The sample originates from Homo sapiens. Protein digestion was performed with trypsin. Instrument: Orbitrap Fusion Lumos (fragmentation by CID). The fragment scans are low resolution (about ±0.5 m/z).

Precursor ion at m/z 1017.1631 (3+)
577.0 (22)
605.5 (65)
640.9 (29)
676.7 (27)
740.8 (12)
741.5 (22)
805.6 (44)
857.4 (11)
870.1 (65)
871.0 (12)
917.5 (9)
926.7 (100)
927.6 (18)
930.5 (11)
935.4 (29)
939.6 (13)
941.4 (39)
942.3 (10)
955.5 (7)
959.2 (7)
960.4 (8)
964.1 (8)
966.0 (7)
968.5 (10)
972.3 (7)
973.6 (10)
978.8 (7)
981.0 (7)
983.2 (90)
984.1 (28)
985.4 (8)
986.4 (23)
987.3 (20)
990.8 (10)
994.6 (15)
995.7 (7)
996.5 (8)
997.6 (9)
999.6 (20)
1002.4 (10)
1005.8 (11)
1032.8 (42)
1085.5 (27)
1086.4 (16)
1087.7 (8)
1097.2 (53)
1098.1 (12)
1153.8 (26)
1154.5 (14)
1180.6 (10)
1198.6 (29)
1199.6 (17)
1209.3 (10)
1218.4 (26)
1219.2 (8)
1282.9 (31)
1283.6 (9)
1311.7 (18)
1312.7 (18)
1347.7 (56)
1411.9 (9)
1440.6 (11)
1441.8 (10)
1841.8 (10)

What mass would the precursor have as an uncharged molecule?
It comes to 3048.467 Da, via (m/z − 1.00728) × 3.

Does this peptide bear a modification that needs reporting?
Yes, list a TMTpro tag on K24.

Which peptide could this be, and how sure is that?
DIQEEELEVLLEEEAAGGDEDREK[TMTpro] [secure, 99%]

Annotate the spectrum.
y7^2+ (577.0) | y8^2+ (605.5) | y9^2+ (640.9) | y10^2+ (676.7) | y11^2+ (740.8) | y12^2+ (805.6) | b7 (857.4) | y13^2+ (870.1) | y14-H2O^2+ (917.5) | y14^2+ (926.7) | y22^3+ (941.4) | b8-H2O (968.5) | y23^3+ (978.8) | y15^2+ (983.2) | b8 (986.4) | y16^2+ (1032.8) | b9 (1085.5) | b9 13C (1086.4) | y17^2+ (1097.2) | y18^2+ (1153.8) | b10-H2O (1180.6) | b10 (1198.6) | b10 13C (1199.6) | y19^2+ (1218.4) | y20^2+ (1282.9) | a11 (1283.6) | b11 (1311.7) | b11 13C (1312.7) | b12 (1440.6) | b12 13C (1441.8)

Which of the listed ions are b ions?
b7, b8, b9, b10, b11 and b12.

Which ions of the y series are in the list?
y7, y8, y9, y10, y11, y12, y13, y14, y15, y16, y17, y18, y19, y20, y22 and y23.

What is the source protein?
Unconventional myosin-IXb (MYO9B, Q13459), residues 1940 to 1963.